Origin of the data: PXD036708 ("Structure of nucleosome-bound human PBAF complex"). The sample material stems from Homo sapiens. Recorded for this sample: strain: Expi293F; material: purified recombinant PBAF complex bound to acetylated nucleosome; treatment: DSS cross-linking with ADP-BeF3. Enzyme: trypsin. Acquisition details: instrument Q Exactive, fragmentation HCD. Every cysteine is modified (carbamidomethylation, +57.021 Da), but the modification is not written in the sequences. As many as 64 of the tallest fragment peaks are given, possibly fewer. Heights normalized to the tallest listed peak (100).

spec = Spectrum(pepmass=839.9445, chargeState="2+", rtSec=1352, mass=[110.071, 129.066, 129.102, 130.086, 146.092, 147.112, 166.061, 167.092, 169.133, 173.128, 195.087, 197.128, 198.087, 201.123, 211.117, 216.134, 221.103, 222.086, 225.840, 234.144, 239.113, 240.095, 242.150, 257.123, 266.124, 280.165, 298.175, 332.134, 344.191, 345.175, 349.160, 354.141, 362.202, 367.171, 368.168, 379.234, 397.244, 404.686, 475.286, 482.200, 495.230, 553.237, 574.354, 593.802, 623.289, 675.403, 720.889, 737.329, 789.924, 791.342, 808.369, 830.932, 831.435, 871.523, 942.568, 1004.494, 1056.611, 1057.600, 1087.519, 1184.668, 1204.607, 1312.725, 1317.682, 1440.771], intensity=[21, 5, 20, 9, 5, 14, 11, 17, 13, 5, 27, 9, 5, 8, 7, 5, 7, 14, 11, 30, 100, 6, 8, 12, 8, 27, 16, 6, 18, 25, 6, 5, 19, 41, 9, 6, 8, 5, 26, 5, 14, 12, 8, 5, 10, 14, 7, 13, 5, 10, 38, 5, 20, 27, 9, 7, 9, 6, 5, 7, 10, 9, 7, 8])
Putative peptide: THQQQNAPVTVIQSK
Chance of being right: 99%
Lower-ranked matches: none
Calculated mass: 1677.8798 Da
Error: -3.2 ppm
Explained intensity: 82%
Source protein: AT-rich interactive domain-containing protein 2 (ARID2, Q68CP9)
Cleavage: one end was not made by the enzyme
Residues the ladder does not order: T1-H2, P8-V9
Fragment ions: 147.112: y1, 234.144: y2, 362.202: y3, 475.286: y4, 574.354: y5, 675.403: y6, 871.523: y8, 942.568: y9, 1056.611: y10, 1184.668: y11, 1312.725: y12, 1440.771: y13, 720.889: y13^2+, 239.113: b2, 367.171: b3, 495.230: b4, 623.289: b5, 737.329: b6, 808.369: b7, 404.686: b7^2+, 1004.494: b9, 1204.607: b11, 1317.682: b12, 129.102: y1-H2O, 130.086: y1-NH3, 216.134: y2-H2O, 344.191: y3-H2O, 345.175: y3-NH3, 221.103: b2-H2O, 349.160: b3-H2O, 791.342: b7-NH3, 1087.519: b10-H2O, 593.802: b11-H2O^2+, 211.117: a2, 830.932: precursor-H2O^2+, 831.435: precursor-NH3^2+, 169.133: internal PV-CO, 173.128: internal VT-CO, 197.128: internal PV, 201.123: internal VT, 242.150: internal IQ, 257.123: internal QQ, 266.124: internal HQ, 280.165: internal PVT-H2O, 298.175: internal PVT, 397.244: internal PVTV, 110.071: imm. H